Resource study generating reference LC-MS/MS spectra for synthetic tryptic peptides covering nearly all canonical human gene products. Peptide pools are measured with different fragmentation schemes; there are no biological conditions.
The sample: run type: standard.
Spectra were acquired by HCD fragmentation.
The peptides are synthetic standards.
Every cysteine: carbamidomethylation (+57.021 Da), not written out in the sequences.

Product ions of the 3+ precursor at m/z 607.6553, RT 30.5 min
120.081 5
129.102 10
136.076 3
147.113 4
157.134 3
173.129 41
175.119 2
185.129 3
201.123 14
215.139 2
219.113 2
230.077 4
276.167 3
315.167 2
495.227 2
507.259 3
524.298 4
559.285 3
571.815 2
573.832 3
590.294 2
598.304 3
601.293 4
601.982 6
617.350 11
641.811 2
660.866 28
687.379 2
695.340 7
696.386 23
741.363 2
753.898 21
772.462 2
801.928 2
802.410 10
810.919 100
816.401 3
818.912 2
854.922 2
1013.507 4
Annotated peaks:
175.119 → y1
524.298 → y9++
573.832 → y10++
617.350 → y11++
660.866 → y12++
696.386 → y13++
753.898 → y14++
810.919 → y15++
201.123 → b2
315.167 → b3
687.379 → y13-H2O++
802.410 → y15-NH3++
173.129 → a2
601.982 → prec-NH3+++
215.139 → int. LT
230.077 → int. ND
Matches:
  SINDASSVLTSQRISSR: 99%
Modifications: none; Explained intensity: 78%; Precursor neutral mass: 1819.944 Da; Order not shown by the fragments: S1-I2, L9-S16